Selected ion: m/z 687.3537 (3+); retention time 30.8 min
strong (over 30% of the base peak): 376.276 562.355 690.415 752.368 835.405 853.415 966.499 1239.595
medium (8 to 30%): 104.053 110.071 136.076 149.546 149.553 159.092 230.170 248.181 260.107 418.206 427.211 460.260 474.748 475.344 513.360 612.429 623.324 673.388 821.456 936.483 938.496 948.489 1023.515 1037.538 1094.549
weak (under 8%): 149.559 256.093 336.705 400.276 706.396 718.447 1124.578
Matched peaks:
immonium M: 104.053
immonium Y: 136.076
immonium W: 159.092
whole tag: 230.170
MQ internal: 260.107
y1: 376.276
b2: 460.260
y2: 562.355
b3: 623.324
y3-NH3: 673.388
y3: 690.415
b4: 752.368
y4: 821.456
b5-H2O: 835.405
b5: 853.415
y5: 936.483
b6-H2O: 948.489
b6: 966.499
y6: 1023.515
b7: 1037.538
y7: 1094.549
b8: 1124.578
b9: 1239.595
Candidate: [+229.1629]-ETYETLASDMQWK[+229.1629]
Certainty: very strong
Other possibilities: -
Modifications: a TMT 6/10/11-plex tag on the N-terminus and a TMT 6/10/11-plex tag on K13
Elemental formula: C86[13C]8H144N18[15N]2O29S
Monoisotopic mass: 2059.0338 Da
Backbone bonds with an ion: 11 of 12
Taxon: Homo sapiens
Measured neutral mass: 2059.039 Da

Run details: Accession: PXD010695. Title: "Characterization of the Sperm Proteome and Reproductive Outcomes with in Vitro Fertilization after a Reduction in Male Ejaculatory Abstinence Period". The analysed material came from Homo sapiens. Sample details: material: sperm from semen; clinical group: normal. Enzymatic digestion was performed using trypsin. Acquisition: HCD on Orbitrap Fusion.